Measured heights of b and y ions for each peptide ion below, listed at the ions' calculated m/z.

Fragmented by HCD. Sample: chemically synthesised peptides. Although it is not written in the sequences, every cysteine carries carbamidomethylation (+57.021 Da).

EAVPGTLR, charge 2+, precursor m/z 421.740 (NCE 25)
(175.119 1) [y(1)]
(201.087 30) [b(2)]
(272.166 82) [y(5)^2+]
(300.155 5) [b(3)]
(321.700 5) [y(6)^2+]
(389.251 1) [y(3)]
(446.272 8) [y(4)]
(543.325 100) [y(5)]
(642.393 5) [y(6)]

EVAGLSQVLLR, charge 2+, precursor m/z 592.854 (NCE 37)
(175.119 21) [y(1)]
(229.118 20) [b(2)]
(288.203 9) [y(2)]
(300.155 2) [b(3)]
(357.177 3) [b(4)]
(401.287 14) [y(3)]
(500.355 20) [y(4)]
(628.414 20) [y(5)]
(715.446 100) [y(6)]
(828.530 17) [y(7)]
(885.552 57) [y(8)]
(956.589 93) [y(9)]

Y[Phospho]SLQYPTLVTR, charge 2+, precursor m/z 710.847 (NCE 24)
(175.119 3) [y(1)]
(276.167 12) [y(2)]
(331.069 9) [b(2)]
(375.235 8) [y(3)]
(425.245 1) [y(7)^2+]
(444.153 7) [b(3)]
(488.319 3) [y(4)]
(489.274 2) [y(8)^2+]
(545.816 6) [y(9)^2+]
(572.212 23) [b(4)]
(589.367 3) [y(5)]
(686.420 100) [y(6)]
(735.275 23) [b(5)]
(849.483 55) [y(7)]
(977.541 19) [y(8)]
(1046.459 2) [b(8)]
(1090.625 2) [y(9)]
(1145.528 3) [b(9)]